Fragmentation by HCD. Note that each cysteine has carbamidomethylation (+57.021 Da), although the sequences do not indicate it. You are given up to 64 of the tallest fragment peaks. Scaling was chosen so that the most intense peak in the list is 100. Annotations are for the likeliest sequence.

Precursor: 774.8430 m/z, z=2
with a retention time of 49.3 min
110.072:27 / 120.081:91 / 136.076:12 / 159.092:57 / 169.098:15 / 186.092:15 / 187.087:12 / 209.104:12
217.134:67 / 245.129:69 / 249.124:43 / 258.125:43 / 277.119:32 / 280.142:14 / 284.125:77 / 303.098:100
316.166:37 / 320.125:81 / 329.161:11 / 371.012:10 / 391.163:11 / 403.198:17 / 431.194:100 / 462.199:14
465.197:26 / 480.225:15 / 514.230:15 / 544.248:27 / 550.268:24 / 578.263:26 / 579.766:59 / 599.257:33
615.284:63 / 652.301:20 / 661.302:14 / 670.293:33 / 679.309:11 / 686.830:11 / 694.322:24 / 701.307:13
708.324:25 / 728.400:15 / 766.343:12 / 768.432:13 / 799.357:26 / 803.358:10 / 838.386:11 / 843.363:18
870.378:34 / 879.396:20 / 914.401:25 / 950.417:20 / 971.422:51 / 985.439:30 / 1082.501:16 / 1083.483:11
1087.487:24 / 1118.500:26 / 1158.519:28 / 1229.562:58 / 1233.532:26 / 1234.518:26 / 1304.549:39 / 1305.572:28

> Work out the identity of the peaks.
H immonium 110.072, F immonium 120.081, W immonium 159.092, int PA 169.098, int AH 209.104, a2 217.134, b2 245.129, int FT 249.124, int AW 258.125, int AHA 280.142, int PAD 284.125, b3 316.166, y2 320.125, int AAW 329.161, y3 391.163, a4 403.198, b4 431.194, y4 462.199, b10(2+) 544.248, a5 550.268, b5 578.263, b11(2+) 579.766, y5 599.257, b12(2+) 615.284, b6-H2O 661.302, y6 670.293, b6 679.309, y13(2+) 701.307, b13(2+) 708.324, y8 870.378, b8 879.396, b9 950.417, y9 971.422, b10 1087.487, y10 1118.500, b11 1158.519, b12 1229.562, y11 1233.532, y12 1304.549

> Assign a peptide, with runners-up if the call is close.
FPADFTAEAHAAWD
Confidence in the match: very strong, 99%